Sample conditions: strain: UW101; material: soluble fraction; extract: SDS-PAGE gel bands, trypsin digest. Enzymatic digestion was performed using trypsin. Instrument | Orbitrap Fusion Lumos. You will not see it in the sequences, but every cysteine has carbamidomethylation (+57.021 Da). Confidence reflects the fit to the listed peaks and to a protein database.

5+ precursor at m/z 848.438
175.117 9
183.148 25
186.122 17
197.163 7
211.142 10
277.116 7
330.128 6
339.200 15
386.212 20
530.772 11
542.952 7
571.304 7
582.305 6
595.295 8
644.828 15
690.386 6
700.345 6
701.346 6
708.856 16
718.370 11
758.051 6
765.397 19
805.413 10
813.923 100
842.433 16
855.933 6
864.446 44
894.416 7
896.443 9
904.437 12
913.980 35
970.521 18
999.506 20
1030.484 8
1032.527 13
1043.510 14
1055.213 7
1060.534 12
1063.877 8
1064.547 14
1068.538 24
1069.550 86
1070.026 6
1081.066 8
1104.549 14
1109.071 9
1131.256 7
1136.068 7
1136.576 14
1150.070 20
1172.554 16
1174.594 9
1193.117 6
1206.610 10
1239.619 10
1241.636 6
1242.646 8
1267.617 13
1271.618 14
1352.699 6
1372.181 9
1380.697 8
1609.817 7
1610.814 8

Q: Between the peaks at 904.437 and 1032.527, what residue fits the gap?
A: A difference of 128.090 is observed; it matches lysine (K), residue mass 128.095.

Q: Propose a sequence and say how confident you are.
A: KLEAEFEGKPIPRPENWGGYLVTPLQVEFWQGRPNR
Probability: 99%
Other candidates: none

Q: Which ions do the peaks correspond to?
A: 175.12 [y1]; 183.15 [internal PI-CO]; 186.12 [internal GK]; 211.14 [internal PI]; 277.12 [internal EF]; 330.13 [internal EAE]; 339.20 [internal PLQ]; 386.21 [y3]; 530.77 [y8^2]; 542.95 [y13^3]; 571.30 [b5]; 582.31 [y5-NH3]; 595.30 [y9^2]; 644.83 [y10^2]; 690.39 [internal PIPRPE]; 700.35 [y11-NH3^2]; 701.35 [b6-NH3]; 708.86 [y11^2]; 718.37 [b6]; 765.40 [y12^2]; 805.41 [y13-NH3^2]; 813.92 [y13^2]; 855.93 [y14-NH3^2]; 864.45 [y14^2]; 896.44 [y7-NH3]; 904.44 [b8]; 913.98 [y15^2]; 970.52 [y16^2]; 999.51 [y25^3]; 1032.53 [b9]; 1043.51 [y8-NH3]; 1060.53 [y8]; 1068.54 [b19^2]; 1069.55 [y27^3]; 1109.07 [y19^2]; 1131.26 [y29^3]; 1150.07 [b20^2]; 1172.55 [y9-NH3]; 1193.12 [y20-H2O^2]; 1206.61 [b21^2]; 1271.62 [y10-NH3]; 1372.18 [y23^2]; 1609.82 [y13-NH3]; 1610.81 [y13-NH3+i]

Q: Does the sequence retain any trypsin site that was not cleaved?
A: Missed cleavage count: 1; located after K1.

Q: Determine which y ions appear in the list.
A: y1, y3, y8, y9, y10, y11, y12, y13, y14, y15, y16, y19, y23, y25, y27 and y29.

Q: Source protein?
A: Pyridoxine/pyridoxamine 5'-phosphate oxidase (pdxH, A5FB76), residues 157 to 192.

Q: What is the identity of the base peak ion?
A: It is y13^2 at m/z 813.923: the last 13 residues (PLQVEFWQGRPNR), charge 2+.